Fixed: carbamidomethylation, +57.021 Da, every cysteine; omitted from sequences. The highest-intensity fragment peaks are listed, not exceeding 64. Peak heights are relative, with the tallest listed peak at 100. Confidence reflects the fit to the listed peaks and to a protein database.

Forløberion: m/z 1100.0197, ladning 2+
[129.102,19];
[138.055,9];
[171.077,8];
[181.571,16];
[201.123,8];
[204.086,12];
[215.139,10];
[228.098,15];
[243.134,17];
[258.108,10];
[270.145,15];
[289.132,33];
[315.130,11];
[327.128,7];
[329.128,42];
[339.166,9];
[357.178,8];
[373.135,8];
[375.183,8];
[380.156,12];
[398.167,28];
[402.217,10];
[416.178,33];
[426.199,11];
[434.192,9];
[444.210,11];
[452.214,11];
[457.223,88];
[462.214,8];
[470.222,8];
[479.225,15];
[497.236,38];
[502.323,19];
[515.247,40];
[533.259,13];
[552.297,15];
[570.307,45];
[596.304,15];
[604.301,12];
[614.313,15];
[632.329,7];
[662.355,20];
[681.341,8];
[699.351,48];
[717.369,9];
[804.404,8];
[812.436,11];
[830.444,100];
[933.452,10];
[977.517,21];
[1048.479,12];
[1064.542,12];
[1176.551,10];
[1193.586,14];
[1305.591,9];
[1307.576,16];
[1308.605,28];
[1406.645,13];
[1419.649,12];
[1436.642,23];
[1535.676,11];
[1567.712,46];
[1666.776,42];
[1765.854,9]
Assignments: 502.32 -> y4, 662.36 -> y5, 830.44 -> y7, 977.52 -> y8, 1064.54 -> y9, 1193.59 -> y10, 1308.61 -> y11, 1567.71 -> y13, 1666.78 -> y14, 1765.85 -> y15, 434.19 -> b5, 533.26 -> b6, 632.33 -> b7, 243.13 -> y2-H2O, 812.44 -> y7-H2O, 1176.55 -> y10-NH3, 1419.65 -> y12-NH3, 228.10 -> b3-H2O, 315.13 -> b4-H2O, 416.18 -> b5-H2O, 515.25 -> b6-H2O, 614.31 -> b7-H2O, 201.12 -> int(TV), 289.13 -> int(CK), 329.13 -> int(PAC), 373.14 -> int(QDE), 402.22 -> int(CKI), 457.22 -> int(PACK), 570.31 -> int(PACKI), 699.35 -> int(PACKIE)
Peptide candidates:
1. ASSSTVVMQDESFPACKIEL | 0.99
PTMs: only the fixed ones
Calculated mass: 2198.0235 Da
Precursor mass error: +0.6 ppm
Bonds covered: 10 of 19
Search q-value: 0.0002
From protein: Microtubule-associated protein 1B (MAP1B, P46821)
Organism: Homo sapiens
Residues whose order the peaks leave open: A1-T5, M8-Q9, P14-A15, K17-L20

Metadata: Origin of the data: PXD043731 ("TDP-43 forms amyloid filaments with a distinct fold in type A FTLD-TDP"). The sample material stems from Homo sapiens. Proteolysis was carried out with chymotrypsin. These are HCD spectra acquired on Orbitrap Eclipse.